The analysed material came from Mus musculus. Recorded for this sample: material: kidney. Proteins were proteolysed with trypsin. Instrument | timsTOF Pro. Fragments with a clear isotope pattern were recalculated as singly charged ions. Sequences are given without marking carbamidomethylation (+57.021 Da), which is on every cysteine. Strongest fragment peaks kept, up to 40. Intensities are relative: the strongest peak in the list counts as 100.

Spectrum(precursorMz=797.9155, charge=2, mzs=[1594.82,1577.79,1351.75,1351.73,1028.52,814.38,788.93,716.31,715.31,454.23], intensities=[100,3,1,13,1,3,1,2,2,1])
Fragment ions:
m/z 715.31: y6+
m/z 814.38: y7+
m/z 1028.52: y8+
m/z 1351.73: y11+
m/z 454.23: b4+
m/z 1594.82: parent+
Proposed peptides:
1) NEPIIK(+86.04)VSDHSNR, possible
Neutral mass: 1593.816 Da